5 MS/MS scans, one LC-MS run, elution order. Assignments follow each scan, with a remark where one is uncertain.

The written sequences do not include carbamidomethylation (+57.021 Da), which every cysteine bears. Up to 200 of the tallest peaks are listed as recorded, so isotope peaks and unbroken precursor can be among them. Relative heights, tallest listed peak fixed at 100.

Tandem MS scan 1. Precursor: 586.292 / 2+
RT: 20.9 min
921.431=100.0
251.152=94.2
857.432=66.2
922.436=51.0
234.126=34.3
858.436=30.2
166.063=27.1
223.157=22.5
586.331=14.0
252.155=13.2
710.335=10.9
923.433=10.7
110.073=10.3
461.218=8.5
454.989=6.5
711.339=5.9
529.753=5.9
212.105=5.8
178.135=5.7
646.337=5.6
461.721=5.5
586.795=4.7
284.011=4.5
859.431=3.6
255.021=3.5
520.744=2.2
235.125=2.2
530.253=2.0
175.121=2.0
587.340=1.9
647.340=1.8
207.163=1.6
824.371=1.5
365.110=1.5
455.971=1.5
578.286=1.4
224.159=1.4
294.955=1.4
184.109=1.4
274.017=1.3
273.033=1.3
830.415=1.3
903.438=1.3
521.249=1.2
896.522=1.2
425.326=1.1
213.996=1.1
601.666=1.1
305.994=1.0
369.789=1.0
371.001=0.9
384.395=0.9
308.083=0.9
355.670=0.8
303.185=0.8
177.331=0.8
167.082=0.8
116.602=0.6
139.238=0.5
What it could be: {"LHPNPM(ox)YQR": "99%"}
Modifications: oxidation on M6
Peaks accounted for:
- 921.43: y7
- 251.15: b2
- 857.43: y7-CH4SO
- 922.44: y7 13C
- 858.44: y7-CH4SO 13C
- 223.16: a2
- 252.16: b2 13C
- 710.34: y5
- 923.43: y7 13C2
- 110.07: imm. H
- 461.22: y7++
- 711.34: y5 13C
- 529.75: y8++
- 212.11: internal PN
- 646.34: y5-CH4SO
- 461.72: y7++ 13C
- 859.43: y7-CH4SO 13C2
- 530.25: y8++ 13C
- 175.12: y1
- 647.34: y5-CH4SO 13C
- 824.37: y6
- 224.16: a2 13C
- 184.11: internal PN-CO
- 355.67: y5++

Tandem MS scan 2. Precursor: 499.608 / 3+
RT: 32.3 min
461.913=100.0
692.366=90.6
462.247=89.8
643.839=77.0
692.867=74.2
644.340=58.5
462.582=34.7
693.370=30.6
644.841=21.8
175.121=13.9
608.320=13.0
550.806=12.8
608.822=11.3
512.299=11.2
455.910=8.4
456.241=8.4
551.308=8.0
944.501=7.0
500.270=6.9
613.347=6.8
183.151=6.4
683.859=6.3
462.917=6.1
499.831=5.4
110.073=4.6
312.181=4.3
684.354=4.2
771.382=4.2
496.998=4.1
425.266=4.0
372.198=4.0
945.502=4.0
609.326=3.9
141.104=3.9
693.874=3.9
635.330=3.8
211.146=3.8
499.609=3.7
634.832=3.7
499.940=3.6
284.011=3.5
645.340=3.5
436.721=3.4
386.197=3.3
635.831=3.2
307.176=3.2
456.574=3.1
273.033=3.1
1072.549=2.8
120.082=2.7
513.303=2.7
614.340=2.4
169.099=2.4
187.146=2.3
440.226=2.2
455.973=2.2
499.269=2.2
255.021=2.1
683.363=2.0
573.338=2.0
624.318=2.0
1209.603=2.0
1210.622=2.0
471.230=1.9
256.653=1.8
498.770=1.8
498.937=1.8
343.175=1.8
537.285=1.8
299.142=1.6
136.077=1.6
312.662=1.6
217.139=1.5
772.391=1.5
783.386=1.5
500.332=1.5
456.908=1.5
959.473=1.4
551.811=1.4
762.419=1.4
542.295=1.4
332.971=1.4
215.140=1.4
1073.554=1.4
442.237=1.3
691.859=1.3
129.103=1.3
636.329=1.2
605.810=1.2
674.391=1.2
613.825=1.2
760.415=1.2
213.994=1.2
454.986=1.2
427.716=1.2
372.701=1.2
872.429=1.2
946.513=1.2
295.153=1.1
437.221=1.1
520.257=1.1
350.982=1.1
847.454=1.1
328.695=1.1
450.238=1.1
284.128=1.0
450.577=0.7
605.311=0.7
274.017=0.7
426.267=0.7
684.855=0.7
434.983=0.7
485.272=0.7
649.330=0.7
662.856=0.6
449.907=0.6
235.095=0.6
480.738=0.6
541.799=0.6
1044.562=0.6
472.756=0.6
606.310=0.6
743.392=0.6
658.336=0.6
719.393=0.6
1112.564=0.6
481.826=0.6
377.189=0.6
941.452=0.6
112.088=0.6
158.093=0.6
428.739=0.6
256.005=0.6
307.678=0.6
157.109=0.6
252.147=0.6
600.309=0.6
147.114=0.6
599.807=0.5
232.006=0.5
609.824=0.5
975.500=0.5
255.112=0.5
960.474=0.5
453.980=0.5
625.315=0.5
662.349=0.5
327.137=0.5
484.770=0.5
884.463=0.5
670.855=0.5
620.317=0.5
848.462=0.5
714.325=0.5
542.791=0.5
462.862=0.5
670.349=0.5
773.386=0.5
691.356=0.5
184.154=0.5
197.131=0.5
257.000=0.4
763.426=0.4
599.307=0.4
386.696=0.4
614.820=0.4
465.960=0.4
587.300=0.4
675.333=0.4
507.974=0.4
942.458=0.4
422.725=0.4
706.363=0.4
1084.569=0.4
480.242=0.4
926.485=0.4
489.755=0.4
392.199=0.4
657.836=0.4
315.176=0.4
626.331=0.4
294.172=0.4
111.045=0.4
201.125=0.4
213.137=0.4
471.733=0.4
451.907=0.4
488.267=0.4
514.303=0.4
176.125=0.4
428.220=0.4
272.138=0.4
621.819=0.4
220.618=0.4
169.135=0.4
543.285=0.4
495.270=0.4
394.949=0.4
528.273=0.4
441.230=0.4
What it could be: {"LPADRPSFTSIHR": "99%"}
Modifications: none
Peaks accounted for:
- 461.91: y12+++
- 692.37: y12++
- 462.25: y12+++ 13C
- 643.84: y11++
- 692.87: y12++ 13C
- 644.34: y11++ 13C
- 462.58: y12+++ 13C2
- 693.37: y12++ 13C2
- 644.84: y11++ 13C2
- 175.12: y1
- 608.32: y10++
- 550.81: y9++
- 608.82: y10++ 13C
- 512.30: y4
- 551.31: y9++ 13C
- 944.50: y8
- 613.35: y5
- 183.15: a2
- 683.86: y12-NH3++
- 462.92: y12+++ 13C3
- 110.07: imm. H
- 312.18: y2
- 684.35: y12-NH3++ 13C
- 425.27: y3
- 372.20: y6-NH3++
- 945.50: y8 13C
- 609.33: y10++ 13C2
- 141.10: internal PA-CO
- 693.87: y12++ 13C3
- 635.33: y11-NH3++
- 211.15: b2
- 499.61: precursor+++
- 634.83: y11-H2O++
- 499.94: precursor+++ 13C
- 645.34: y11++ 13C3
- 635.83: y11-NH3++ 13C
- 307.18: y5++
- 1072.55: b10
- 120.08: imm. F
- 513.30: y4 13C
- 169.10: internal PA
- 440.23: internal PADR
- 683.36: y12-H2O++
- 624.32: internal PADRPS
- 256.65: y4++
- 343.18: internal ADR
- 537.29: internal PADRP
- 551.81: y9++ 13C2
- 542.30: y9-NH3++
- 1073.55: b10 13C
- 636.33: y11-NH3++ 13C2
- 760.42: y6
- 372.70: y6-NH3++ 13C
- 946.51: y8 13C2
- 295.15: y2-NH3
- 847.45: y7
- 284.13: internal PAD
- 426.27: y3 13C
- 684.86: y12-NH3++ 13C2
- 541.80: y9-H2O++
- 1044.56: a10
- 472.76: y8++
- 743.39: y6-NH3
- 719.39: b7-H2O
- 112.09: imm. R-NH3
- 158.09: y1-NH3
- 307.68: y5++ 13C
- 157.11: y1-H2O
- 600.31: y10-NH3++ 13C
- 599.81: y10-NH3++
- 609.82: y10++ 13C3
- 625.32: internal PADRPS 13C
- 884.46: b8
- 848.46: y7 13C
- 542.79: y9-NH3++ 13C
- 184.15: a2 13C
- 926.49: y8-H2O
- 294.17: y2-H2O
- 201.13: internal SI
- 213.14: y3++
- 488.27: internal RPSF
- 514.30: y4 13C2
- 176.13: y1 13C
- 272.14: internal DR
- 495.27: y4-NH3
- 441.23: internal PADR 13C

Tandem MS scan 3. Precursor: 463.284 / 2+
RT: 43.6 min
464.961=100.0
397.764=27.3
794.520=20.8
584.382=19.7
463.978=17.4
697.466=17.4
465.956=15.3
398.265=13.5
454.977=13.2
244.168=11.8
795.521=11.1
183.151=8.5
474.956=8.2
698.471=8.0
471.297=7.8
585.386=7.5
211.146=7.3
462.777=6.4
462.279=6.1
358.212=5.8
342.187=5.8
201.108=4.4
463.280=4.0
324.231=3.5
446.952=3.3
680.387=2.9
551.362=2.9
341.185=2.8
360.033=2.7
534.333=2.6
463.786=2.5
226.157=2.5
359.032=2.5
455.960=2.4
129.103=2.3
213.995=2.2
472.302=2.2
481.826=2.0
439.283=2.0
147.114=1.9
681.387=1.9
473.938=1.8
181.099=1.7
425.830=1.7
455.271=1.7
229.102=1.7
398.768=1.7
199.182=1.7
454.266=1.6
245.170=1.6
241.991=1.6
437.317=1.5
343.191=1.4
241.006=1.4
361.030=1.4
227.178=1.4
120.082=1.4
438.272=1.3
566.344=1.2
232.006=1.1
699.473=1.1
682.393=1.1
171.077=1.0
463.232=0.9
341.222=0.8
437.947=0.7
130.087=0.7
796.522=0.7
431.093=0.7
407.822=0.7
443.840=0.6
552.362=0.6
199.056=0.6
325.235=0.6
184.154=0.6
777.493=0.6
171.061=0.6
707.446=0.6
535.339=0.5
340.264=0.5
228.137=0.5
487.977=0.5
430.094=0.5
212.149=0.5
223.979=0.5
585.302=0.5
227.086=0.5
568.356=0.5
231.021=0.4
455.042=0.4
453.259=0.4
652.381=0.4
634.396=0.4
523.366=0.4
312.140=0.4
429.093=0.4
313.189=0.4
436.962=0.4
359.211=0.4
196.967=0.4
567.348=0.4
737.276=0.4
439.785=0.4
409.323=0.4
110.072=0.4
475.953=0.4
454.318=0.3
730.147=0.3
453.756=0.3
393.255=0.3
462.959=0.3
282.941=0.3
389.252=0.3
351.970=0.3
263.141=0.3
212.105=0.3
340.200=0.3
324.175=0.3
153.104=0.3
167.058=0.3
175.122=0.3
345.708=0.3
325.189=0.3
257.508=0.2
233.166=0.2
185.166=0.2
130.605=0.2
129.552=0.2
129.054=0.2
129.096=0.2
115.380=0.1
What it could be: {"MPLLLNPK": "99%"}
Modifications: none
Peaks accounted for:
- 397.76: y7++
- 794.52: y7
- 584.38: y5
- 697.47: y6
- 398.27: y7++ 13C
- 244.17: y2
- 795.52: y7 13C
- 698.47: y6 13C
- 471.30: y4
- 585.39: y5 13C
- 358.21: y3
- 342.19: b3
- 201.11: a2
- 324.23: internal PLL
- 551.36: internal PLLLN
- 341.19: y3-NH3
- 226.16: y2-H2O
- 129.10: y1-H2O
- 472.30: y4 13C
- 147.11: y1
- 455.27: b4
- 229.10: b2
- 398.77: y7++ 13C2
- 454.27: y4-NH3
- 245.17: y2 13C
- 437.32: internal PLLL
- 343.19: b3 13C
- 438.27: internal LLNP
- 699.47: y6 13C2
- 341.22: internal LLN
- 130.09: y1-NH3
- 796.52: y7 13C2
- 552.36: internal PLLLN 13C
- 325.24: internal PLL 13C
- 777.49: y7-NH3
- 340.26: internal LLL
- 568.36: b5
- 389.25: y7-NH3++
- 340.20: y3-H2O
- 324.18: b3-H2O
- 325.19: internal LNP

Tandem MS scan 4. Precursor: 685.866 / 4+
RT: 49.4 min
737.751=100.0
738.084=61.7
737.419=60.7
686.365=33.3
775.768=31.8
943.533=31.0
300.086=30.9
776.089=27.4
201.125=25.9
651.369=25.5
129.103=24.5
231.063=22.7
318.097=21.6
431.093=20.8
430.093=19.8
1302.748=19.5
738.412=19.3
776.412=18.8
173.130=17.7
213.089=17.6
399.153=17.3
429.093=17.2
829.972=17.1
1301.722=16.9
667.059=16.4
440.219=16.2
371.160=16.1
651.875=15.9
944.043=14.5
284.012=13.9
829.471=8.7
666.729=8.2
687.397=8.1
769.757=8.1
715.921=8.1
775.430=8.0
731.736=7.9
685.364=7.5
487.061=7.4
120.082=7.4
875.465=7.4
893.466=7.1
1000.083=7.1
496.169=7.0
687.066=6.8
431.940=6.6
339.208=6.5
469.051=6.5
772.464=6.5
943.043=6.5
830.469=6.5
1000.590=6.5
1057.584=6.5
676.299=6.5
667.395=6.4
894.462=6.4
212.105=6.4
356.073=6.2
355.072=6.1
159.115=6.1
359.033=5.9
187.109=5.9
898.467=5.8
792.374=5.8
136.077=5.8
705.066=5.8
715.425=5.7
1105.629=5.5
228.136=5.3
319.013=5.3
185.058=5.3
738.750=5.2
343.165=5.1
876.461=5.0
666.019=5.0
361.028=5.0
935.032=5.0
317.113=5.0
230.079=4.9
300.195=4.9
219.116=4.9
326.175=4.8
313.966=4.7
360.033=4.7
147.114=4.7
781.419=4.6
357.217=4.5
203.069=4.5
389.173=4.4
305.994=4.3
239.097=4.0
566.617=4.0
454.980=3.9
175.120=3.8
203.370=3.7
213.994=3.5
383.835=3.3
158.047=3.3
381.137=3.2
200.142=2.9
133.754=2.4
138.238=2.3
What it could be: {"N(deam)DSVNPDINIDLKPTAVLRPYQEK": "75%", "NDSVNPDIN(deam)IDLKPTAVLRPYQEK": "10%"}
The site of the modification is ambiguous.
Peaks accounted for (first sequence):
- 737.75: y19+++ 13C
- 738.08: y19+++ 13C2
- 737.42: y19+++
- 300.09: b3-H2O
- 651.37: y11++
- 129.10: y1-H2O
- 231.06: b2
- 318.10: b3
- 738.41: y19+++ 13C3
- 399.15: b4-H2O
- 829.97: y14++ 13C
- 1301.72: y11
- 667.06: y17+++ 13C
- 440.22: internal NPDI
- 651.88: y11++ 13C
- 829.47: y14++
- 666.73: y17+++
- 715.92: y12++ 13C
- 775.43: y20+++
- 943.04: y16++
- 830.47: y14++ 13C2
- 667.40: y17+++ 13C2
- 136.08: imm. Y
- 705.07: y18+++
- 715.43: y12++
- 1105.63: y19++
- 343.17: internal DIN
- 326.18: internal PDI
- 147.11: y1
- 357.22: internal DLK
- 203.07: a2

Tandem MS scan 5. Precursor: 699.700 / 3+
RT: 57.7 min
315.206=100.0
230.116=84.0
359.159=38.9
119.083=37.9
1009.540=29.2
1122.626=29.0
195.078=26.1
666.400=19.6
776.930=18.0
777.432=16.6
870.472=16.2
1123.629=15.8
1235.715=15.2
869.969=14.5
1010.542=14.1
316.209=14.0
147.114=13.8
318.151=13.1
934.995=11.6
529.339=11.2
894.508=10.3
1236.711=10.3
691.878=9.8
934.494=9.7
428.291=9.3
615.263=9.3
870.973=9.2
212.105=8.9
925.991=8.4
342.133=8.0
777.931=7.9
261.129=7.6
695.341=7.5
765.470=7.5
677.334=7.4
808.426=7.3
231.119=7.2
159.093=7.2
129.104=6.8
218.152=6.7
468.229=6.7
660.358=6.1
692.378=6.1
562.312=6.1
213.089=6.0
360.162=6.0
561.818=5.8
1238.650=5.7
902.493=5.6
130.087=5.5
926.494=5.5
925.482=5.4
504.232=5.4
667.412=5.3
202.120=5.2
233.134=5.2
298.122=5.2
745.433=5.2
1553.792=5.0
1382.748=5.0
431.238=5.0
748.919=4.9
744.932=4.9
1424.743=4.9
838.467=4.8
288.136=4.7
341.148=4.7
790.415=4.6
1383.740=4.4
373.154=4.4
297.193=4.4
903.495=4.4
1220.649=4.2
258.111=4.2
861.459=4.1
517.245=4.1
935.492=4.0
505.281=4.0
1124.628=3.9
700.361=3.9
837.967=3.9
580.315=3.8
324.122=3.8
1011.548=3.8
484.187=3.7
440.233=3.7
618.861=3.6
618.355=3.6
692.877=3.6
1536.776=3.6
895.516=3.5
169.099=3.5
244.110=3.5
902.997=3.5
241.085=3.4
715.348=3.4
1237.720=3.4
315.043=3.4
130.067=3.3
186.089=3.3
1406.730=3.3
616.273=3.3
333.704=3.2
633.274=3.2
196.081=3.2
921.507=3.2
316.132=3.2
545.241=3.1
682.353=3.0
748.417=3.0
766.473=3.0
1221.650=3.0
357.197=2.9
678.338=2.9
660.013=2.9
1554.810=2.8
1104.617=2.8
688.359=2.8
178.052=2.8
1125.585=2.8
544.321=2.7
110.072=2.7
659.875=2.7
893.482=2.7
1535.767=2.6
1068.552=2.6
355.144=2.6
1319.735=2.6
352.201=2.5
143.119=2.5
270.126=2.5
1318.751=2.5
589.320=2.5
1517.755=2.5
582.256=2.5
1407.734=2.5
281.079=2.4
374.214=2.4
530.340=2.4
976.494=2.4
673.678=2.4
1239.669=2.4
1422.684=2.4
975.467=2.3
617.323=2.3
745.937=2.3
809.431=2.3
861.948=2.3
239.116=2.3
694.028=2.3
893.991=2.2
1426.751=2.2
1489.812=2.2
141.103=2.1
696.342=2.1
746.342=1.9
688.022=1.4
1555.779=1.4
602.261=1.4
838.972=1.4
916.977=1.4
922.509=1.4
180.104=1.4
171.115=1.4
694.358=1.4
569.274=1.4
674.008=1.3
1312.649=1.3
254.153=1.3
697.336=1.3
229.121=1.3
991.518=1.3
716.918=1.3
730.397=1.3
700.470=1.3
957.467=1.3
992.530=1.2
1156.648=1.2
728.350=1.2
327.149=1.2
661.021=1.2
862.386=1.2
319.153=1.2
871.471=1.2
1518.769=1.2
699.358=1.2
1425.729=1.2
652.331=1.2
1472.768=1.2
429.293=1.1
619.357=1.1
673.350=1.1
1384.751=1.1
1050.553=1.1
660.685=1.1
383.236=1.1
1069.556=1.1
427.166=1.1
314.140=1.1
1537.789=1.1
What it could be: {"TQEWGLM(ox)ILDEVHTIPAK": "99%"}
Modifications: oxidation on M7
Peaks accounted for:
- 315.21: y3
- 230.12: b2
- 359.16: b3
- 1009.54: y9
- 1122.63: y10
- 666.40: y6
- 776.93: y14++
- 777.43: y14++ 13C
- 870.47: y15++ 13C
- 1123.63: y10 13C
- 1235.72: y11
- 869.97: y15++
- 1010.54: y9 13C
- 316.21: y3 13C
- 147.11: y1
- 318.15: internal GLM(ox)
- 935.00: y16++ 13C
- 529.34: y5
- 894.51: y8
- 1236.71: y11 13C
- 691.88: y12++
- 934.49: y16++
- 428.29: y4
- 870.97: y15++ 13C2
- 212.11: b2-H2O
- 925.99: y16-H2O++ 13C
- 342.13: b3-NH3
- 777.93: y14++ 13C2
- 261.13: internal LM(ox)
- 765.47: y7
- 231.12: b2 13C
- 159.09: imm. W
- 129.10: y1-H2O
- 218.15: y2
- 692.38: y12++ 13C
- 213.09: b2-NH3
- 360.16: b3 13C
- 561.82: y10++
- 902.49: y16-CH4SO++
- 130.09: y1-NH3
- 926.49: y16-H2O++ 13C2
- 925.48: y16-H2O++
- 504.23: internal WGLM(ox)
- 202.12: a2
- 233.13: internal LM(ox)-CO
- 298.12: internal EW-H2O
- 745.43: y14-CH4SO++ 13C
- 1382.75: y12
- 431.24: internal GLM(ox)I
- 748.92: y13++ 13C
- 744.93: y14-CH4SO++
- 838.47: y15-CH4SO++ 13C
- 288.14: internal EW-CO
- 341.15: b3-H2O
- 1383.74: y12 13C
- 373.15: internal EWG
- 297.19: y3-H2O
- 903.50: y16-CH4SO++ 13C2
- 258.11: internal QE
- 861.46: y15-NH3++
- 517.25: a4
- 935.49: y16++ 13C2
- 1124.63: y10 13C2
- 837.97: y15-CH4SO++
- 580.32: y15+++
- 1011.55: y9 13C2
- 618.86: y11++ 13C
- 618.36: y11++
- 692.88: y12++ 13C2
- 895.52: y8 13C
- 169.10: internal PA
- 244.11: internal WG
- 903.00: y16-CH4SO++ 13C
- 715.35: b6
- 1237.72: y11 13C2
- 333.70: y6++
- 316.13: internal EW
- 545.24: b4
- 748.42: y13++
- 766.47: y7 13C
- 357.20: internal WGL
- 1104.62: y10-H2O
- 110.07: imm. H
- 659.88: y12-CH4SO++
- 355.14: internal EWG-H2O
- 352.20: internal HTI
- 143.12: internal GL-CO
- 1318.75: y12-CH4SO
- 374.21: internal LM(ox)I
- 530.34: y5 13C
- 975.47: b8
- 745.94: y14-CH4SO++ 13C2
- 239.12: internal HT
- 694.03: precursor-NH3+++
- 141.10: internal PA-CO
- 602.26: b5
- 838.97: y15-CH4SO++ 13C2
- 171.12: internal GL
- 694.36: precursor-NH3+++ 13C
- 697.34: b6-H2O
- 229.12: internal LD
- 957.47: b8-H2O
- 862.39: b7
- 319.15: internal GLM(ox) 13C
- 871.47: y15++ 13C3
- 429.29: y4 13C
- 619.36: y11++ 13C2
- 1384.75: y12 13C2
- 383.24: y7++

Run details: Organism(s): Homo sapiens. Digestion was done with trypsin. Fragmentation by HCD.